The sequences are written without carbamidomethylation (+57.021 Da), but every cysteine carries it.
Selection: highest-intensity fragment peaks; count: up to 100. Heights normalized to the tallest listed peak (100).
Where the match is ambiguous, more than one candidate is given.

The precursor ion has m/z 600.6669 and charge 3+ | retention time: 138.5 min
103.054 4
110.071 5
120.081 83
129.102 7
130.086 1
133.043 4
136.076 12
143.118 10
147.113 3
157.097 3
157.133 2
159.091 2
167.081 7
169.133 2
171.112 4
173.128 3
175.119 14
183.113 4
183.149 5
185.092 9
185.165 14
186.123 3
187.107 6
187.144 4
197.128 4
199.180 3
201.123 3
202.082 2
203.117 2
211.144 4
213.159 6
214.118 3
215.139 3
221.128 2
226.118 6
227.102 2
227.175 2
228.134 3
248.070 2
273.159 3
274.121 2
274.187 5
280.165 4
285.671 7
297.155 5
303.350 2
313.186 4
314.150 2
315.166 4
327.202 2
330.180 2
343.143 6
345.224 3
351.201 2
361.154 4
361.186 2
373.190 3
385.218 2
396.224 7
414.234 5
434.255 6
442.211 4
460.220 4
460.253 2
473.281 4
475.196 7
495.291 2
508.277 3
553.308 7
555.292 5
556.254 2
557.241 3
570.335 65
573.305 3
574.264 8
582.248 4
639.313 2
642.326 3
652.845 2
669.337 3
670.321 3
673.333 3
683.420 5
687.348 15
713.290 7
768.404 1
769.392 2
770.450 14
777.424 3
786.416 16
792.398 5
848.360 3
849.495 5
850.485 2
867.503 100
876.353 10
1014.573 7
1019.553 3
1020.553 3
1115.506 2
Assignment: VICSINVFPSIPQAVR (confidence 0.99)
Mods: only the fixed ones | Molecular formula: C81H134N22O22S | Mass error: +1.4 ppm | Intensity explained: 76% | Backbone bonds with an ion: 14 of 15 | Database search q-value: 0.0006 | Stretches of unproven order: V1-I2
Annotation:
* 120.08 = F immonium
* 133.04 = C(cam) immonium
* 143.12 = internal AV-CO
* 157.10 = internal PS-CO
* 167.08 = internal PS-H2O
* 171.11 = internal AV
* 173.13 = internal SI-CO
* 175.12 = y1
* 183.11 = internal SI-H2O
* 183.15 = internal IP-CO
* 185.09 = internal PS
* 185.17 = a2
* 186.12 = internal NV-CO
* 201.12 = internal SI
* 211.14 = internal IP
* 213.16 = b2
* 214.12 = internal NV
* 226.12 = internal PQ
* 228.13 = internal IN
* 248.07 = internal CS
* 274.12 = internal IC
* 274.19 = y2
* 285.67 = y5 2+
* 297.16 = internal PQA
* 315.17 = internal SIN
* 327.20 = internal INV
* 343.14 = internal ICS-H2O
* 345.22 = y3
* 361.15 = internal ICS
* 361.19 = internal NVF
* 373.19 = b3
* 396.22 = internal PQAV
* 414.23 = internal SINV
* 434.26 = y8 2+
* 442.21 = b4-H2O
* 460.22 = b4
* 473.28 = y4
* 475.20 = internal CSIN
* 553.31 = y5-NH3
* 555.29 = b5-H2O
* 570.34 = y5
* 573.31 = b5
* 669.34 = b6-H2O
* 670.32 = b6-NH3
* 683.42 = y6
* 687.35 = b6
* 768.40 = b7-H2O
* 769.39 = b7-NH3
* 770.45 = y7
* 786.42 = b7
* 849.50 = y8-H2O
* 867.50 = y8
* 1014.57 = y9

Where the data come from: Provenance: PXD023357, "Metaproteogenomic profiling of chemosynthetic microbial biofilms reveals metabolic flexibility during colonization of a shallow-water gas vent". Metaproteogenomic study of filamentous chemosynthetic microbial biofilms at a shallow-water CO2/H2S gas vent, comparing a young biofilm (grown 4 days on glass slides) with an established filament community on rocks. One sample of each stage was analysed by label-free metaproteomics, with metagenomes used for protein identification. Proteins were proteolysed with trypsin.